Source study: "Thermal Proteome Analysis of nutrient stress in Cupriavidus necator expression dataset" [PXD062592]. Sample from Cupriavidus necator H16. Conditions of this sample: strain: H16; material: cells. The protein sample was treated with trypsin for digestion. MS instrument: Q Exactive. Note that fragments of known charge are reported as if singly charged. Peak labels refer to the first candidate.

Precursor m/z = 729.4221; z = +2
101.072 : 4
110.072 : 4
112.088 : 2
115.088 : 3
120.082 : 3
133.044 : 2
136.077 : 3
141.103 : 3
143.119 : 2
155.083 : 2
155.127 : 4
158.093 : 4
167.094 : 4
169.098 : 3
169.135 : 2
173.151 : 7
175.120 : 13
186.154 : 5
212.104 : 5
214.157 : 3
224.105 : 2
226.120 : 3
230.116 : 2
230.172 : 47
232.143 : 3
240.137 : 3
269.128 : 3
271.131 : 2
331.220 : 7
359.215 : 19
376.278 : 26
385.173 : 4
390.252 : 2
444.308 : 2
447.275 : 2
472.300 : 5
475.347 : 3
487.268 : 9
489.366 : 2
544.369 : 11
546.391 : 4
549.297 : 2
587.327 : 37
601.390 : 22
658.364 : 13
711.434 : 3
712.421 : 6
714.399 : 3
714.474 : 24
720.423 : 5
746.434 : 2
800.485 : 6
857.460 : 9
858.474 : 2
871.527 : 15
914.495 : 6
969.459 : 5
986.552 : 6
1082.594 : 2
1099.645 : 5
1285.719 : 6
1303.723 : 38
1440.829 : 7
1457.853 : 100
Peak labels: y1 = 376.28, y3 = 544.37, y4 = 601.39, y6 = 800.49, y7 = 871.53, y8 = 986.55, y9 = 1099.65, b1 = 359.22, b2 = 472.30, b3 = 587.33, b4 = 658.36, b6 = 857.46, y5-NH3 = 712.42, a1 = 331.22, a2 = 444.31, p-H2O^2 = 720.42, p = 1457.85, internal GPA = 226.12, imm(Q) = 101.07, intact tag = 230.17
Candidate sequences: {"[+229.1629]-ELDAAQGPAK[+229.1629]": "near certain, 99%"}
Monoisotopic mass: 1456.8291 Da
Cleavages seen: 7 of 9